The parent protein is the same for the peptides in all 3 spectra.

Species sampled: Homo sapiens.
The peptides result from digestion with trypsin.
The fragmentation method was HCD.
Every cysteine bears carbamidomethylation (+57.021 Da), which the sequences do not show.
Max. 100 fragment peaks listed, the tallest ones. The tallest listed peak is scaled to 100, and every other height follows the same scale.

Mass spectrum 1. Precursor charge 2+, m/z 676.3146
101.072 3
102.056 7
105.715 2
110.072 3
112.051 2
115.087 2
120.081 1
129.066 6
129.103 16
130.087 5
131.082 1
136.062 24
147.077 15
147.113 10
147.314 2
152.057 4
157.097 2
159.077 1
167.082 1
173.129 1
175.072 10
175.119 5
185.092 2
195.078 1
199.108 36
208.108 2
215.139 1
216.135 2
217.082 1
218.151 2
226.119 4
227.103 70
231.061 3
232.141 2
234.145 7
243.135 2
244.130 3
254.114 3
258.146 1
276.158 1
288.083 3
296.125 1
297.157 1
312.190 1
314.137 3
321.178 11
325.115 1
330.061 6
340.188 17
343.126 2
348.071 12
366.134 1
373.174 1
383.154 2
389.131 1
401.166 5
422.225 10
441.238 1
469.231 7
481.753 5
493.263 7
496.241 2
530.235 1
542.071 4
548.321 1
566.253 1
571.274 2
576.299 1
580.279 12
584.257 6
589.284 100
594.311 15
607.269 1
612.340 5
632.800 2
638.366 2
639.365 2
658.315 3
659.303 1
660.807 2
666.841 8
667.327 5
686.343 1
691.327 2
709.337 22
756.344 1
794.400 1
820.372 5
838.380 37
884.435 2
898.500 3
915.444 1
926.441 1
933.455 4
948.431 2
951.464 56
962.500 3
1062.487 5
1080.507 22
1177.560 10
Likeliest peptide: SSPELEDTATSSK
Probability correct: 99%
Matched peaks: y1 +K at 147.113, y2 +S at 234.145, y3 +S at 321.178, y4 +T at 422.225, y5 +A at 493.263, y6 +T at 594.311, y7 +D at 709.337, y8 +E at 838.380, y9 +L at 951.464, y10 +E at 1080.507, y11 +P at 1177.560, y11²⁺ at 589.284, y12²⁺ +S at 632.800, b2 +SS at 175.072, b4 +PE at 401.166, y1-H2O at 129.103, y1-NH3 at 130.087, y2-H2O at 216.135, y6-H2O at 576.299, y7-H2O at 691.327, y8-H2O at 820.372, y9-H2O at 933.455, y10-H2O at 1062.487, y11-H2O²⁺ at 580.279, b3-H2O at 254.114, b4-H2O at 383.154, b5-H2O at 496.241, a2 at 147.077, a3 at 244.130, a4 at 373.174, int(SP-CO) at 157.097, int(SP-H2O) at 167.082, int(SP) at 185.092, int(PE-CO) at 199.108, int(EL-CO) at 215.139, int(DT) at 217.082, int(PE) at 227.103, int(EL) at 243.135, int(SPE-H2O) at 296.125, int(SPE) at 314.137, int(PEL) at 340.188, int(PELE) at 469.231, int(PELED) at 584.257, E immonium at 102.056

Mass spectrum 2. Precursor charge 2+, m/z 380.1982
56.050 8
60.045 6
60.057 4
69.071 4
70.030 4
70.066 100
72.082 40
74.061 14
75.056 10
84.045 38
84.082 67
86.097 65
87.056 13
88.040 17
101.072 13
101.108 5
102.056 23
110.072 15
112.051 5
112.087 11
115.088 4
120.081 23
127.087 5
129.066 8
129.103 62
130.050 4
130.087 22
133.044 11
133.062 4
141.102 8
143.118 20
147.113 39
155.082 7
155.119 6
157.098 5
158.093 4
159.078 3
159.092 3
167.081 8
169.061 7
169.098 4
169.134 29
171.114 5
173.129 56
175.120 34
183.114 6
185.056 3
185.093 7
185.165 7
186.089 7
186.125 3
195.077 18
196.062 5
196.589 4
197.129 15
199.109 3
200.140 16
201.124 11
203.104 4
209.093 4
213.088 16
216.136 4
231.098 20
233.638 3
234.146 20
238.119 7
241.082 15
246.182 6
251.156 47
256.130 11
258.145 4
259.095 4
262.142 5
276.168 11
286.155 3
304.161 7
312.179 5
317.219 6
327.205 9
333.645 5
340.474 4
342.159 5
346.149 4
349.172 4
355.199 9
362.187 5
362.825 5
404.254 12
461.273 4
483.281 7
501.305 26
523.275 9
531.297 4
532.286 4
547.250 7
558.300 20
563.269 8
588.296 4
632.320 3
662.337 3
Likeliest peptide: EEPSAVK
Probability correct: 95%
Matched peaks: y1 +K at 147.113, y2 +V at 246.182, y3 +A at 317.219, y4 +S at 404.254, y5 +P at 501.305, y5²⁺ at 251.156, b2 +EE at 259.095, y1-H2O at 129.103, y1-NH3 at 130.087, b2-H2O at 241.082, a1 at 102.056, a2 at 231.098, int(PSA-H2O) at 238.119, int(PSA) at 256.130, int(SAV) at 258.145, int(PSAV) at 355.199, S immonium at 60.045, P immonium at 70.066, V immonium at 72.082, E-H2O immonium at 84.045, K-NH3 immonium at 84.082, K immonium at 101.108

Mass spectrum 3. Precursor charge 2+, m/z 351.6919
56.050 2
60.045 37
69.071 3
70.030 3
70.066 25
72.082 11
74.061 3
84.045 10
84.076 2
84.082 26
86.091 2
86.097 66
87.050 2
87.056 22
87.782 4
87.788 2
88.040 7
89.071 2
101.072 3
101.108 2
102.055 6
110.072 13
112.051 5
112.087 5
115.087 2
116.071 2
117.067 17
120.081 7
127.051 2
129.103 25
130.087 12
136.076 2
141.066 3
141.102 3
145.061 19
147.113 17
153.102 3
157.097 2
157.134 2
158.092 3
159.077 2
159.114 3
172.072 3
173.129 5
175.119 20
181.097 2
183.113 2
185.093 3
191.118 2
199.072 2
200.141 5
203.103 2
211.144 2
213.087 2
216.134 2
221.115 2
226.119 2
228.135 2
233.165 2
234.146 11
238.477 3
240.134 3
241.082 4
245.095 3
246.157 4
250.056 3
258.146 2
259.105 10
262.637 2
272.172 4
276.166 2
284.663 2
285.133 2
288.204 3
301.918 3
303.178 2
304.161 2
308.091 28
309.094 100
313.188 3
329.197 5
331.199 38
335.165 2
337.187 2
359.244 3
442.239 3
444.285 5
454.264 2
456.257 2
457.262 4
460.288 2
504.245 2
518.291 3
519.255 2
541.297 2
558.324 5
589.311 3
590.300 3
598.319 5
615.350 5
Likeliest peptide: SGNLPSK
Probability correct: 99%
Matched peaks: y1 +K at 147.113, y2 +S at 234.146, y3 +P at 331.199, y4 +L at 444.285, y5 +N at 558.324, y6 +G at 615.350, b2 +SG at 145.061, b3 +N at 259.105, y1-H2O at 129.103, y1-NH3 at 130.087, y2-H2O at 216.134, y3-H2O at 313.188, y5-NH3 at 541.297, y6-NH3 at 598.319, b2-H2O at 127.051, a1 at 60.045, a2 at 117.067, P immonium at 70.066, K-NH3 immonium at 84.082, L/I immonium at 86.097, N immonium at 87.056, K immonium at 101.108

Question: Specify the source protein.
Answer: Proliferation marker protein Ki-67 (MKI67, P46013).